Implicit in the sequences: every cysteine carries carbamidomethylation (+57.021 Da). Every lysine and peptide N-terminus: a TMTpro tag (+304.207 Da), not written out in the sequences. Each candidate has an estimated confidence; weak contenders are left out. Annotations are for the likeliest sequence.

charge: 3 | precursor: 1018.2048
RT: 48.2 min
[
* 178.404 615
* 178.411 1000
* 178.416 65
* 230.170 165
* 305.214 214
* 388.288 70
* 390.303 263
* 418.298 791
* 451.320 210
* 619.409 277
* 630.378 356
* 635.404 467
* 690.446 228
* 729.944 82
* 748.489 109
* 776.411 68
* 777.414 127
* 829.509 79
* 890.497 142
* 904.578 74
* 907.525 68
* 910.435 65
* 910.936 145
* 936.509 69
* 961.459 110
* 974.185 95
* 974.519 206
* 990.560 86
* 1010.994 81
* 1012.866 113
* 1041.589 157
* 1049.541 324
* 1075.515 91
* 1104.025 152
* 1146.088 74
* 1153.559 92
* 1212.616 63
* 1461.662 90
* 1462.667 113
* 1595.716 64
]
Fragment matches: 451.320 y1; 635.404 y3; 748.489 y4; 904.578 y6; 910.435 b15(2+); 305.214 tag ion
Proposed peptide: REEGPAETVGSEASDTVEGVLPSK
Probability correct: 90%
Chemical formula: C117[13C]14H216N30[15N]4O48 | Backbone bonds with an ion: 5 of 23 | Measured neutral mass: 3051.593 Da | Order not fixed by the main ion series: R1-D15, T16-E18, G19-V20, P22-S23

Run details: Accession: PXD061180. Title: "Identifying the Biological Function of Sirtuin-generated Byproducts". Source organism: Homo sapiens. The protease used was trypsin. Acquisition: HCD on Orbitrap Fusion Lumos.